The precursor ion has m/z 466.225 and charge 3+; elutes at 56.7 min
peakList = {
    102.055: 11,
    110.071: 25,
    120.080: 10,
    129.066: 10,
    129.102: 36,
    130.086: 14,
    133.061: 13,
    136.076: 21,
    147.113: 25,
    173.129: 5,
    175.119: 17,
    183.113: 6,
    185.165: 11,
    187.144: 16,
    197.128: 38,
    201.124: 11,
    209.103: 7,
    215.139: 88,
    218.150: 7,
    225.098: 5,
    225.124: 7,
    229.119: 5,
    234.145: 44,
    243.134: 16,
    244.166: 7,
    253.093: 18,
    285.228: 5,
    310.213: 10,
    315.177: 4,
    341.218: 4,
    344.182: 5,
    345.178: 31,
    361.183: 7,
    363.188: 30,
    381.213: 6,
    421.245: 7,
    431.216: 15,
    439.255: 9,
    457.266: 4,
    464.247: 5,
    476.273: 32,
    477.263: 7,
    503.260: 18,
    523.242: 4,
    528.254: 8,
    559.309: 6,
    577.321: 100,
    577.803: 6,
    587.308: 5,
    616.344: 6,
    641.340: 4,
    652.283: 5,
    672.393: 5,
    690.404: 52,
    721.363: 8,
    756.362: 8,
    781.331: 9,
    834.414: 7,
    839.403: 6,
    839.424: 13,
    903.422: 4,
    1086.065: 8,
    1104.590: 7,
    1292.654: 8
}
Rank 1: HAWQEELAAGER
Chance of being right: 0.90
PTMs: none
Chemical formula: C60H89N19O20
Cleavages seen: 7 of 11
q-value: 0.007
Source protein: Coiled-coil domain-containing protein 39 (g.26357, A0A1B6ELZ2)
Residues: 147-158
Order not shown by the fragments: H1-A2, W3-Q4, G10-E11
Ion assignments: y1+ at 175.119; y3+ at 361.183; y5+ at 503.260; y6+ at 616.344; b2+ at 209.103; b4+ at 523.242; b5+ at 652.283; b6+ at 781.331; immonium E at 102.055; immonium H at 110.071
Probable co-eluting peptide: EIITLESK, charge 2, m/z 466.77; its peaks: y1+ at 147.113; y2+ at 234.145; b2+ at 243.134; y3+ at 363.188; b4+ at 457.266; y4+ at 476.273; y5+ at 577.321; y6+ at 690.404

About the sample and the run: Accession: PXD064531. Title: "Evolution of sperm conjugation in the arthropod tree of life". The sample: organism: Cuerna striata; material: spermatostyles (pooled from several males); extract: SDS-PAGE gel slice, in-gel tryptic digest; fraction: gel slice 2. Peptides were generated by digestion with trypsin. Spectrometer: Orbitrap Fusion Lumos.